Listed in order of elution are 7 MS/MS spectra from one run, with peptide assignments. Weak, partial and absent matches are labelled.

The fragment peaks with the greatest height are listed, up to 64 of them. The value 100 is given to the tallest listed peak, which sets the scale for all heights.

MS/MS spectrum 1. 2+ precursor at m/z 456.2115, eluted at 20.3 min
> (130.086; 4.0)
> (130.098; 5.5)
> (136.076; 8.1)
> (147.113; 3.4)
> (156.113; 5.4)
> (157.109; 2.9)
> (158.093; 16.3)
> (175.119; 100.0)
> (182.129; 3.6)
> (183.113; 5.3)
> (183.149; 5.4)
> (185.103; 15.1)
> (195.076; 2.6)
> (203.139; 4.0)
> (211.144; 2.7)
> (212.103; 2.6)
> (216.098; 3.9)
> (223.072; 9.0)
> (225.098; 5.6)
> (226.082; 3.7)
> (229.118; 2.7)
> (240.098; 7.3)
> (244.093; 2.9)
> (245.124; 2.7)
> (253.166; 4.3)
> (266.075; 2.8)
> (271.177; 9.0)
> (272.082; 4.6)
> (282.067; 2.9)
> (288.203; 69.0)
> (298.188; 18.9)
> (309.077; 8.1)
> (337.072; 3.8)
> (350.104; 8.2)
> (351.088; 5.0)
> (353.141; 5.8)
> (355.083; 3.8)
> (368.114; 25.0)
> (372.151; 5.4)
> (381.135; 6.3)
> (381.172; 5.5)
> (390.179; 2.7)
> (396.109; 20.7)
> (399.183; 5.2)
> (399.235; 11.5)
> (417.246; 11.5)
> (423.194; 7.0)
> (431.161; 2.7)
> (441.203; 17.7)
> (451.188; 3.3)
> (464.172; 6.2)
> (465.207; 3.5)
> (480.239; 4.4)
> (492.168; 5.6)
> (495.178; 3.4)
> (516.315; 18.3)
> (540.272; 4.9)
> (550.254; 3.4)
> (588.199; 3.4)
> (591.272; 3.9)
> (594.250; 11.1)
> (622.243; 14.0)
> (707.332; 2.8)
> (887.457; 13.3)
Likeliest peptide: NEQVEIR plus an aluminium ion in place of three protons (+23.958 Da), site not determined, 0.90
Ion assignments: 175.119 [y1], 288.203 [y2], 417.246 [y3], 516.315 [y4], 396.109 [b3], 495.178 [b4], 157.109 [y1-H2O], 158.093 [y1-NH3], 271.177 [y2-NH3], 399.235 [y3-H2O], 368.114 [a3], 229.118 [internal VE], 282.067 [internal E[+23.9581]Q], 381.135 [internal E[+23.9581]QV]

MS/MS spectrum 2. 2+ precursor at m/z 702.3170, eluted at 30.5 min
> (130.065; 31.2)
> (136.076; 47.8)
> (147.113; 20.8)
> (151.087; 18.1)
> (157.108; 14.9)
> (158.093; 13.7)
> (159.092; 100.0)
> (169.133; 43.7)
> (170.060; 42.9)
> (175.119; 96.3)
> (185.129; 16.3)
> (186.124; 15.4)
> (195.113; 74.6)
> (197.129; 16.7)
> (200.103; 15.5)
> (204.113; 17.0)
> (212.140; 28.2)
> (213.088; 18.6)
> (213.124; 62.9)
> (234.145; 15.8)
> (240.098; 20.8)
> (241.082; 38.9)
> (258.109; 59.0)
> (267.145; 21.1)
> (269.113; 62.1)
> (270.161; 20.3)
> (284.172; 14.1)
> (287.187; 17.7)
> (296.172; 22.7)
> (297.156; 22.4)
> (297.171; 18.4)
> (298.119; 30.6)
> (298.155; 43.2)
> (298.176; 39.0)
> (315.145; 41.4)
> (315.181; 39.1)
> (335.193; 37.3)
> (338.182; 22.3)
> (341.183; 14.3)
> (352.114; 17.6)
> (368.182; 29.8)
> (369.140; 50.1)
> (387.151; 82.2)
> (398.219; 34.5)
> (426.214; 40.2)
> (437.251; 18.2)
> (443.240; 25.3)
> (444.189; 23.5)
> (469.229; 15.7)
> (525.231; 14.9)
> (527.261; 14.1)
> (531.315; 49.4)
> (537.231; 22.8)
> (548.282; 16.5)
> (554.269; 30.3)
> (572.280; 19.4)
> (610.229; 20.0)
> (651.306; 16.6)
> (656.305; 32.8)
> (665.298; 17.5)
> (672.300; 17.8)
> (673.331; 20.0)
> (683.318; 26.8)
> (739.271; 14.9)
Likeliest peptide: KWQEEVEVYR with a calcium ion in place of two protons (+37.947 Da) (unlocalised), 0.85; else WKQEEVEVYR with a calcium ion in place of two protons (+37.947 Da); the site is not settled, 0.05
Protein: Apolipoprotein A-I (APOA1, A0A9L0RR06)
Taxon: Equus caballus
Ion assignments (best match): 175.119 [y1], 338.182 [y2], 437.251 [y3], 315.181 [b2], 443.240 [b3], 610.229 [b4], 739.271 [b5], 157.108 [y1-H2O], 158.093 [y1-NH3], 548.282 [y4-H2O], 297.171 [b2-H2O], 298.155 [b2-NH3], 426.214 [b3-NH3], 287.187 [a2], 136.076 [immonium Y], 159.092 [immonium W]

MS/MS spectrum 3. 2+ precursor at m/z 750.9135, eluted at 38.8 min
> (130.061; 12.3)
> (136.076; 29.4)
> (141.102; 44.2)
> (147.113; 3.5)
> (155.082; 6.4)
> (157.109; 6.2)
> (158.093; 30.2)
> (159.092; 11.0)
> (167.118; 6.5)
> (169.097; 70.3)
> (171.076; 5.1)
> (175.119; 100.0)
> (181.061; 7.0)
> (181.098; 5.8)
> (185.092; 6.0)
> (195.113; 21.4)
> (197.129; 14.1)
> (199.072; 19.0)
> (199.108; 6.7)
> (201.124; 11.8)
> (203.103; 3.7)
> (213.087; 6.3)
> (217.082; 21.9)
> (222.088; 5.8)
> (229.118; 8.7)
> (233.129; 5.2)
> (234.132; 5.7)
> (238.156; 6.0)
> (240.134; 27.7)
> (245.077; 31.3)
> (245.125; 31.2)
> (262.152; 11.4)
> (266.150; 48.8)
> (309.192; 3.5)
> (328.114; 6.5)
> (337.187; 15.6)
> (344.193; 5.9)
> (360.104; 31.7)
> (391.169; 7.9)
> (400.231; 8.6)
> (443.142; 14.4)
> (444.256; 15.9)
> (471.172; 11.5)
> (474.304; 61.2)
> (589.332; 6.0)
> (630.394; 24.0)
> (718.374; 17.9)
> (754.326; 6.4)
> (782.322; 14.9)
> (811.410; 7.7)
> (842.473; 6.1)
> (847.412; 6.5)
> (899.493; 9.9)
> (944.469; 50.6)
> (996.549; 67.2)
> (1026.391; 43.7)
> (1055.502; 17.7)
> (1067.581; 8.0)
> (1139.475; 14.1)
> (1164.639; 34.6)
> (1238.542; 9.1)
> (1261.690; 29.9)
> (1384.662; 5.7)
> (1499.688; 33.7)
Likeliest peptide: PAAPPAPGPDQLTLR, 0.99
Bonds covered: 9 of 14
Protein: Synaptic vesicle membrane protein VAT-1 homolog (VAT1, F6XC16)
Taxon: Equus caballus
Ion assignments: 175.119 [y1], 630.394 [y5], 842.473 [y7], 899.493 [y8], 996.549 [y9], 1067.581 [y10], 1164.639 [y11], 1261.690 [y12], 169.097 [b2], 240.134 [b3], 337.187 [b4], 157.109 [y1-H2O], 158.093 [y1-NH3], 141.102 [a2], 309.192 [a4], 266.150 [internal APP]

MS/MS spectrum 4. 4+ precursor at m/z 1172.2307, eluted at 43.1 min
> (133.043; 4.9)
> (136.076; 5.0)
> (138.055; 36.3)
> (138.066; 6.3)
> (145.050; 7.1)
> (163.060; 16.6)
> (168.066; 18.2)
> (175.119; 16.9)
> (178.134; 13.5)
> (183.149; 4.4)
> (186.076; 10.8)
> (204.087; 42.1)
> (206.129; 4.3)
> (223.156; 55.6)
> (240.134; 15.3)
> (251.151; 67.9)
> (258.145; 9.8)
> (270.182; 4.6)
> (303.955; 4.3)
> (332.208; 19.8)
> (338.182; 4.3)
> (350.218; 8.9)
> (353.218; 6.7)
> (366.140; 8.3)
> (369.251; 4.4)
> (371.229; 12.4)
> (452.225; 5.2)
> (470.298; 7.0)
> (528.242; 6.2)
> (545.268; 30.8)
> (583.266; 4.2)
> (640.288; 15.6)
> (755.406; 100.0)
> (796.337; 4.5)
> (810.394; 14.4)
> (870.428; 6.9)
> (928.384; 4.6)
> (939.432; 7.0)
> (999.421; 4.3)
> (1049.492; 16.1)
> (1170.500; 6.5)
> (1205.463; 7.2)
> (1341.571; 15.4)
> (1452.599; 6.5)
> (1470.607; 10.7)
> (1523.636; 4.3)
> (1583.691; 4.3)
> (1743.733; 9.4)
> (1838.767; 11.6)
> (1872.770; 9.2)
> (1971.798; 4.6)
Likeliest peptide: HLVC[+57.0215]NGDRDC[+57.0215]LDGSDEDDC[+57.0215]EDVRAIEDDC[+57.0215]SQYDPIPGSER at M+2, 0.55
Ion assignments: 175.119 [y1], 545.268 [y5], 755.406 [y7], 870.428 [y8], 1523.636 [y13], 251.151 [b2], 350.218 [b3], 796.337 [b7], 528.242 [y5-NH3], 332.208 [b3-H2O], 223.156 [a2], 133.043 [immonium C(cam)], 136.076 [immonium Y]

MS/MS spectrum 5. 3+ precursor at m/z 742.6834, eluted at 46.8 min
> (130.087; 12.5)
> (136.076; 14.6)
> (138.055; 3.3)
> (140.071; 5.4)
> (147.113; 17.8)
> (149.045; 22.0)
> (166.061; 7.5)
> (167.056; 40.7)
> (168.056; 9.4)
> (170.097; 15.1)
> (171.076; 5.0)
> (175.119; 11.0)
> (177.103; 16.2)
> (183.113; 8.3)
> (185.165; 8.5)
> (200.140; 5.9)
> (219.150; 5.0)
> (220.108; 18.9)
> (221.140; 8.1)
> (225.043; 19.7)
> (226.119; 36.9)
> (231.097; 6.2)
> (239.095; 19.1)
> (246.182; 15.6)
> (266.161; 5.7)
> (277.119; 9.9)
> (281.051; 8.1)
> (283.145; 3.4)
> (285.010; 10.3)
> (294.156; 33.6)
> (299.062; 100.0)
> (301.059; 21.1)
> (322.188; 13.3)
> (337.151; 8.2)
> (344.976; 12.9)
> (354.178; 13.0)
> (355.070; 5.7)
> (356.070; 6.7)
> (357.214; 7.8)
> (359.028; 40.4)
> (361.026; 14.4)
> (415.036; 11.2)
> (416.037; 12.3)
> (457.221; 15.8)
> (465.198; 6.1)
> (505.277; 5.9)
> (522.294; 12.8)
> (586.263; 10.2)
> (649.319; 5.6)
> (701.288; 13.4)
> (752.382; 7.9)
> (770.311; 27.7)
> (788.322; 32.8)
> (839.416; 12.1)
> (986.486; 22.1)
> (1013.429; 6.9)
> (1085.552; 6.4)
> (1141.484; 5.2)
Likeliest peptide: [+57.0215]-VHYEDSPQQVFSTEFEVK, 0.65; else VH[+57.0215]YEDSPQQVFSTEFEVK, 0.10
Ion assignments (best match): 147.113 [y1], 246.182 [y2], 522.294 [y4], 752.382 [y6], 839.416 [y7], 986.486 [y8], 1085.552 [y9], 294.156 [b2], 457.221 [b3], 586.263 [b4], 701.288 [b5], 788.322 [b6], 1013.429 [b8], 1141.484 [b9], 130.087 [y1-NH3], 357.214 [y3-H2O], 220.108 [b3-H2O²⁺], 770.311 [b6-H2O], 266.161 [a2], 354.178 [internal PQQ], 465.198 [internal FSTE], 136.076 [immonium Y]

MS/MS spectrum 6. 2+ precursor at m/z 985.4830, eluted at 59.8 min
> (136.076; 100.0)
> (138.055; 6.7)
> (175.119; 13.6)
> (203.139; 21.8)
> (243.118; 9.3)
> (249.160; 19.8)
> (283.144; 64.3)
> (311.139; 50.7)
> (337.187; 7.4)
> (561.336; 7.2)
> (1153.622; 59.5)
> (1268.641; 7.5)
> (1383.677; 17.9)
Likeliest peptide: FYYIDDPN[-17.0265]GLEVTITAR, 0.35
Ion assignments: 175.119 [y1], 561.336 [y5], 1153.622 [y11], 1268.641 [y12], 1383.677 [y13], 311.139 [b2], 283.144 [a2], 136.076 [immonium Y]

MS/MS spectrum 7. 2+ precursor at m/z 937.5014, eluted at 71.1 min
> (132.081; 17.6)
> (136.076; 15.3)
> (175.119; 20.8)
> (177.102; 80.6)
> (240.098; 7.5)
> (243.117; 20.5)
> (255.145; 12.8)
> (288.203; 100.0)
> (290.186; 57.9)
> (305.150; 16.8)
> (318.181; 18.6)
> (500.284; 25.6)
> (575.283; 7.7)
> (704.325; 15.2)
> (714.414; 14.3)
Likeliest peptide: [+57.0215]-FLEQELETITIPDLR, 0.75
Ion assignments: 175.119 [y1], 288.203 [y2], 500.284 [y4], 714.414 [y6], 318.181 [b2], 575.283 [b4], 704.325 [b5], 177.102 [a1], 290.186 [a2]

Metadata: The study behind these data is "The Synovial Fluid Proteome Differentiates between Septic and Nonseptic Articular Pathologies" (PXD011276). Taxonomy: Equus caballus. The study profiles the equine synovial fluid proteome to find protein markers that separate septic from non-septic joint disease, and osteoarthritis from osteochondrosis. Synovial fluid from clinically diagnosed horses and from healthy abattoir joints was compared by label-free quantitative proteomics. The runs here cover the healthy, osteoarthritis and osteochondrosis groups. Recorded for this sample: material: synovial fluid; health: healthy; collection: post mortem, abattoir; extract: ProteoMiner low-abundance protein enrichment, on-bead tryptic digest. Protein cleavage by trypsin. The data come from Q Exactive.